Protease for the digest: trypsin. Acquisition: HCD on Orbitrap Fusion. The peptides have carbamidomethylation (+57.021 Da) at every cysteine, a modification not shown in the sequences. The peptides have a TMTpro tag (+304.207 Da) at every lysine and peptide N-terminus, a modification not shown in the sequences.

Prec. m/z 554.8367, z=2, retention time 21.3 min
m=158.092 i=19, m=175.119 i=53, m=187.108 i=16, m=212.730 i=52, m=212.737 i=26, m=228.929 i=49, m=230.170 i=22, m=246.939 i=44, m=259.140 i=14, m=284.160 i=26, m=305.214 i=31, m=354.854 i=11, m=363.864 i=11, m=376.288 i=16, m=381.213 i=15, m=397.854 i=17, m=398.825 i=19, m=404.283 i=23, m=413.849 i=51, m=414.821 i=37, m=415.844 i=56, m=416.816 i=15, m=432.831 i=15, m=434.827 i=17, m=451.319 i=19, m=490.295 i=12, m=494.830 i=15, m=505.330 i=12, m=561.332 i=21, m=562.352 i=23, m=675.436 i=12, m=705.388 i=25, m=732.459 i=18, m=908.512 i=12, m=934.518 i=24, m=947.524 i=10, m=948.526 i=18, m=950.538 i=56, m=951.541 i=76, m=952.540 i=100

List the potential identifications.
VTGLGTTR (99%)

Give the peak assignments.
175.119 is y1 | 705.388 is y7 | 404.283 is b1 | 505.330 is b2 | 562.352 is b3 | 675.436 is b4 | 732.459 is b5 | 158.092 is y1-NH3 | 259.140 is y2-NH3 | 376.288 is a1 | 305.214 is tag ion

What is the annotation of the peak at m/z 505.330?
The ion b2 gives the peak at m/z 505.330; it corresponds to the first 2 residues (VT), charge 1+.

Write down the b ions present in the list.
b1, b2, b3, b4 and b5.

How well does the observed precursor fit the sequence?
Error in ppm: +1.4 (calculated m/z 554.8359).